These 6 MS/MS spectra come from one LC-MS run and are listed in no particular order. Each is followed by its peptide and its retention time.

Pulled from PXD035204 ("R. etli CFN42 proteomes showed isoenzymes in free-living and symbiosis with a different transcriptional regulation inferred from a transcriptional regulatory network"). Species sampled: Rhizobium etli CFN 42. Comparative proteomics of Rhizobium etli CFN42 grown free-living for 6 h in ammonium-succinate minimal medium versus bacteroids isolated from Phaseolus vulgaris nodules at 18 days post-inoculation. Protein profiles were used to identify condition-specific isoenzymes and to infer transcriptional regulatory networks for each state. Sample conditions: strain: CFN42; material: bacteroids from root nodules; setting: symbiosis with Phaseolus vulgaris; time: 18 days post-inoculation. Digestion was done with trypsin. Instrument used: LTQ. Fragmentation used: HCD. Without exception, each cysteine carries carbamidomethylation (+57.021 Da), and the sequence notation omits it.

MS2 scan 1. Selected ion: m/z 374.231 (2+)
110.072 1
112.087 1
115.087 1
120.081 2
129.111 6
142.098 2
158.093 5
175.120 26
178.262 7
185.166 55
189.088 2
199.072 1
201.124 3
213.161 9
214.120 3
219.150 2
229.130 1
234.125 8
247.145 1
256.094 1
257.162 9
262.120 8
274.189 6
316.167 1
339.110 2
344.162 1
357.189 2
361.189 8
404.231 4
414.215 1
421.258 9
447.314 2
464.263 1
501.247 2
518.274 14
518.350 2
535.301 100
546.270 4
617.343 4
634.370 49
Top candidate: LVAFAAR (confidence 95%)
Assignments:
mz,ion
175.120,y1 +R
464.263,y4 +FAA
535.301,y5 +A
634.370,y6 +V
213.161,b2 +LV
158.093,y1-NH3
229.130,y2-NH3
518.274,y5-NH3
617.343,y6-NH3
185.166,a2
361.189,int. AFAA
112.087,Imm-R-NH3
120.081,Imm-F
tR = 63.9 min

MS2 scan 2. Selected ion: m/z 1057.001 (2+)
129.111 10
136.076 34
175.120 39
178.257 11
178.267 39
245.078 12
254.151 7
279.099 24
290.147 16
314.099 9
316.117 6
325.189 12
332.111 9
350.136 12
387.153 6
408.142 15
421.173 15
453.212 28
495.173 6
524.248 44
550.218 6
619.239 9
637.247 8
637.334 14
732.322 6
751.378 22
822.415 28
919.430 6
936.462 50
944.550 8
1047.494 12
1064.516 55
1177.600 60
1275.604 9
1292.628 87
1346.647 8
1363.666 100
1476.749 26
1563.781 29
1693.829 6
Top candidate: AAYDESLADLQNANLAYDR (confidence 99%)
Assignments:
mz,ion
175.120,y1 +R
290.147,y2 +D
453.212,y3 +Y
524.248,y4 +A
637.334,y5 +L
751.378,y6 +N
822.415,y7 +A
936.462,y8 +N
1064.516,y9 +Q
1177.600,y10 +L
1292.628,y11 +D
1363.666,y12 +A
1476.749,y13 +L
1563.781,y14 +S
421.173,b4
550.218,b5 +E
637.247,b6 +S
919.430,y8-NH3
1047.494,y9-NH3
1275.604,y11-NH3
1346.647,y12-NH3
619.239,b6-H2O
732.322,b7-H2O
245.078,int. DE
279.099,int. YD
314.099,int. DES-H2O
332.111,int. DES
350.136,int. AYD
408.142,int. YDE
495.173,int. YDES
136.076,Imm-Y
tR = 141.0 min

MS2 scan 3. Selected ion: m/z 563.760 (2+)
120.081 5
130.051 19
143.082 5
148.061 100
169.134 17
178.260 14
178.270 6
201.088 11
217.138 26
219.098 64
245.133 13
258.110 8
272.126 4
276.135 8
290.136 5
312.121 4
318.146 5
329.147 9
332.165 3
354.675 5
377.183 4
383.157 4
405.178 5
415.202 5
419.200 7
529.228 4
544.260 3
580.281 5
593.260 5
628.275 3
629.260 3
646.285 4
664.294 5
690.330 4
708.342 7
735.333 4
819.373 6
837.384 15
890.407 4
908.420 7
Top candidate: LMSTFQEAAE (confidence 99%)
Assignments:
mz,ion
148.061,y1 +E
219.098,y2 +A
290.136,y3 +A
245.133,b2 +LM
332.165,b3 +S
580.281,b5 +TF
708.342,b6 +Q
837.384,b7 +E
908.420,b8 +A
130.051,y1-H2O
201.088,y2-H2O
272.126,y3-H2O
529.228,y5-H2O
415.202,b4-H2O
690.330,b6-H2O
819.373,b7-H2O
890.407,b8-H2O
217.138,a2
143.082,int. AA
258.110,int. QE
276.135,int. FQ
329.147,int. QEA
377.183,int. TFQ
405.178,int. FQE
120.081,Imm-F
tR = 105.2 min

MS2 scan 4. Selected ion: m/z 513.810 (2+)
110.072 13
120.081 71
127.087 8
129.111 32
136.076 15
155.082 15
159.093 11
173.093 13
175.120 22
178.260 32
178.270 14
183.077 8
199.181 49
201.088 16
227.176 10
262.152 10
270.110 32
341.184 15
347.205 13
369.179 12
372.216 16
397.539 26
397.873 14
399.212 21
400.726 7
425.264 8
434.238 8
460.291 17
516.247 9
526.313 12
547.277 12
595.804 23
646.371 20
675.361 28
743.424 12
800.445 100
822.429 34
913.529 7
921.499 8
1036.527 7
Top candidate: LIGPWLTAR (confidence 99%)
Assignments:
mz,ion
175.120,y1 +R
347.205,y3 +TA
460.291,y4 +L
646.371,y5 +W
743.424,y6 +P
372.216,y6 2+
800.445,y7 +G
400.726,y7 2+
913.529,y8 +I
227.176,b2 +LI
199.181,a2
159.093,Imm-W
tR = 125.3 min

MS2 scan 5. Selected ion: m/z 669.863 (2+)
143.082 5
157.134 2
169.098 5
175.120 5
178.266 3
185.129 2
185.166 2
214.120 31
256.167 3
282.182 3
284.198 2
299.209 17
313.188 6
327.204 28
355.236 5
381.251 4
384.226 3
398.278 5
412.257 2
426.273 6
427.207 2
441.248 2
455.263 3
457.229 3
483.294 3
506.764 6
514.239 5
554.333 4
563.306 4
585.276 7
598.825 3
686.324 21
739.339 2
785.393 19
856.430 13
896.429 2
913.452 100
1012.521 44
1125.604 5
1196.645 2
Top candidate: AAALVGAVTASHDR (confidence 99%)
Assignments:
mz,ion
175.120,y1 +R
427.207,y3 +HD
514.239,y4 +S
585.276,y5 +A
686.324,y6 +T
785.393,y7 +V
856.430,y8 +A
913.452,y9 +G
457.229,y9 2+
1012.521,y10 +V
506.764,y10 2+
1125.604,y11 +L
563.306,y11 2+
1196.645,y12 +A
598.825,y12 2+
143.082,b2 +AA
214.120,b3 +A
327.204,b4 +L
426.273,b5 +V
483.294,b6 +G
554.333,b7 +A
896.429,y9-NH3
299.209,a4
398.278,a5
157.134,int. AL-CO
185.129,int. AL
256.167,int. AAL
284.198,int. ALV
355.236,int. AALV
tR = 56.1 min

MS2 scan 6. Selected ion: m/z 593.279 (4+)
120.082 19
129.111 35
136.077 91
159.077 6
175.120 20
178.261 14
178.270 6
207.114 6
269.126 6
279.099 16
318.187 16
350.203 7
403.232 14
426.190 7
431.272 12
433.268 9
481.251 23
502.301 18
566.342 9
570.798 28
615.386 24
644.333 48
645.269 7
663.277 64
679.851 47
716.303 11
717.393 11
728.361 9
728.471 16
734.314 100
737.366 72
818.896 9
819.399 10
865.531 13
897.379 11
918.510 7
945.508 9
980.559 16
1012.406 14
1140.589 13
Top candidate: ERDFDAYDAFCDHLLVLDR (confidence 99%)
Assignments:
mz,ion
175.120,y1 +R
403.232,y3 +LD
502.301,y4 +V
615.386,y5 +L
728.471,y6 +L
865.531,y7 +H
433.268,y7 2+
980.559,y8 +D
1140.589,y9 +C
570.798,y9 2+
644.333,y10 2+ +F
679.851,y11 2+ +A
737.366,y12 2+ +D
818.896,y13 2+ +Y
663.277,b5
734.314,b6 +A
897.379,b7 +Y
1012.406,b8 +D
728.361,y12-H2O 2+
269.126,b2-NH3
645.269,b5-H2O
716.303,b6-H2O
279.099,int. YD
120.082,Imm-F
136.077,Imm-Y
819.399,y13 2+ isotope
tR = 154.2 min